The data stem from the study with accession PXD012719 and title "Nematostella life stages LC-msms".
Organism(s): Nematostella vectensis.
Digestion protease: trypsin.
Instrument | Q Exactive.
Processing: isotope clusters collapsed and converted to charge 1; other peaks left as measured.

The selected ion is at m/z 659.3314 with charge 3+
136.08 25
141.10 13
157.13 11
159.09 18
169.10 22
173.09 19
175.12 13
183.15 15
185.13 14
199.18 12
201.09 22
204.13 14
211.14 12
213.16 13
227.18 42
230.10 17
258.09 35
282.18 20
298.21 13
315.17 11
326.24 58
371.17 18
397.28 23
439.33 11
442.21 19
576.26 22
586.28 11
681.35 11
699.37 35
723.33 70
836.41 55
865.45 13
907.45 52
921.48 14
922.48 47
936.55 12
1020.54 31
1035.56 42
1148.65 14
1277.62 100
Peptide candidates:
1. AEAGVTGIPC(cam)LAIFNEEGK | 0.99
PTMs: carbamidomethylation on C10; Molecular formula: C86H138N22O29S; Calculated mass: 1974.9721 Da; Intensity explained: 60%; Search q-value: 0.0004; Protein: Thioredoxin domain-containing protein (NEMVEDRAFT_v1g246117, A7SM08); Location: 113-131; Neutral mass: 1974.972 Da; Order not fixed by the main ion series: A1-E2, A3-G7, P9-C10, N15-E17, G18-K19
Peak assignments: 157.13 = internal LA-CO; 173.09 = a2; 183.15 = internal IP-CO; 185.13 = internal LA; 201.09 = b2; 204.13 = y2; 211.14 = internal IP; 230.10 = internal PC(cam)-CO; 258.09 = internal PC(cam); 298.21 = internal LAI; 315.17 = y3-H2O; 371.17 = internal IPC(cam); 442.21 = internal PC(cam)LA; 576.26 = y5; 586.28 = b7; 681.35 = b8-H2O; 699.37 = b8; 723.33 = y6; 836.41 = y7; 907.45 = y8; 1020.54 = y9; 1277.62 = y11